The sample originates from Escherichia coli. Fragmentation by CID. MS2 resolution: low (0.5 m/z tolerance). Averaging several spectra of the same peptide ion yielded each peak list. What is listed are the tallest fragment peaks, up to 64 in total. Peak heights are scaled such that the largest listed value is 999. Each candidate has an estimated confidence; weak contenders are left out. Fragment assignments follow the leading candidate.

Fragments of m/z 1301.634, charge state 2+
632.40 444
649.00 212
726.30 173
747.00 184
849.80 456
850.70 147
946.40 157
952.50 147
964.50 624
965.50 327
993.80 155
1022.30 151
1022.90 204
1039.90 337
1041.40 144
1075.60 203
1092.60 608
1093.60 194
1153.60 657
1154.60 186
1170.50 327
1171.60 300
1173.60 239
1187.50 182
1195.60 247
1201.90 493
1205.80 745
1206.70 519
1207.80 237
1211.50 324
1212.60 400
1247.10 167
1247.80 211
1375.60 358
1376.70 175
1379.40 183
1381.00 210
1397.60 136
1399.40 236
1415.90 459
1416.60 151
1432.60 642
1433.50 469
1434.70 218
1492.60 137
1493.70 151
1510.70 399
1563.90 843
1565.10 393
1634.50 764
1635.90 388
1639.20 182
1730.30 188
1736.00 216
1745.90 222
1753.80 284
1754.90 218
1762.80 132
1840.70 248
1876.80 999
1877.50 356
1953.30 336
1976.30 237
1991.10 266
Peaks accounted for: 964.50 [y9], 1092.60 [y10], 1205.80 [y11], 1375.60 [y13], 1432.60 [y14], 1563.90 [y15], 1634.50 [y16], 1762.80 [y17], 1876.80 [y18], 1201.90 [y23 2+], 726.30 [b7], 1170.50 [b11], 1397.60 [b14], 1510.70 [b15], 1753.80 [b17], 1840.70 [b18], 946.40 [y9-H2O], 1075.60 [y10-NH3], 1187.50 [y11-H2O], 1745.90 [y17-NH3], 1022.30 [b10-NH3], 1153.60 [b11-NH3], 1493.70 [b15-NH3], 965.50 [y9 isotope], 1093.60 [y10 isotope], 1154.60 [b11-NH3 isotope], 1171.60 [b11 isotope], 1206.70 [y11 isotope], 1376.70 [y13 isotope], 1433.50 [y14 isotope], 1565.10 [y15 isotope], 1754.90 [b17 isotope]
Peptide: AEGQQLVNQAMGGILQDSINEMGAK (0.99)
PTMs: none
Calculated mass: 2601.2527 Da
Intensity explained: 61%
From protein: Uncharacterized protein YggN (yggN, P0ADS9)
Protein's organism: Escherichia coli
Residues the ladder does not order: A1-E2, G3-V7, G13-I14, I19-K25